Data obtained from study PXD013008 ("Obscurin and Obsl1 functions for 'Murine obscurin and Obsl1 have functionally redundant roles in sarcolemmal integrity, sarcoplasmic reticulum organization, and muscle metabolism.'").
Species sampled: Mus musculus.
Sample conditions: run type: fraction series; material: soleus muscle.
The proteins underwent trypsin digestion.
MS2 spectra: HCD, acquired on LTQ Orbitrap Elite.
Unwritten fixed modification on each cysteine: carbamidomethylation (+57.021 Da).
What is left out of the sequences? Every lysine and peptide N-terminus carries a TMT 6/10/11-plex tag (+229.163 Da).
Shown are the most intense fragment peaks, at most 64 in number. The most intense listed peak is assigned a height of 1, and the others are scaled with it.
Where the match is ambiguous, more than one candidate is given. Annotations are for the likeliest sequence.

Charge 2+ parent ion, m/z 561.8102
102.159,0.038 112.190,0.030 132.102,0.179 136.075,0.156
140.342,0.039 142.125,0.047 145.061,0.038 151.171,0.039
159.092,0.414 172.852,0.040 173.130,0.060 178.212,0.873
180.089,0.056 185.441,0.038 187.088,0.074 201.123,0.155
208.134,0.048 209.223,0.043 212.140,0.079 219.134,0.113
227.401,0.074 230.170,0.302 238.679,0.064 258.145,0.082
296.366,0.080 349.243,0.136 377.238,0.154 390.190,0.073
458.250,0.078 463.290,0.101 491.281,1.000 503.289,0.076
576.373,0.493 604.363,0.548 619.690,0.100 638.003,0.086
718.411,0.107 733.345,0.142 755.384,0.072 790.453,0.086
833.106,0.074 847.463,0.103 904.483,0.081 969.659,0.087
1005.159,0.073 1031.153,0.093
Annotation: {"132.10": "y1 +L", "219.13": "y2 +S", "377.24": "b1 +F", "491.28": "b2 +N", "604.36": "b3 +I", "790.45": "b4 +W", "847.46": "b5 +G", "904.48": "b6 +G", "201.12": "y2-H2O", "258.15": "y3-H2O", "349.24": "a1", "463.29": "a2", "576.37": "a3", "145.06": "internal GS", "159.09": "imm(W)", "230.17": "intact tag"}
Shortlist:
  FNIWGGSL: 0.99
Mods: only the fixed ones | Backbone bonds with an ion: 7 of 7 | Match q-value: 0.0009 | Protein: Trifunctional enzyme subunit beta, mitochondrial (Hadhb, Q99JY0) | Species: Mus musculus | Residues whose order the peaks leave open: none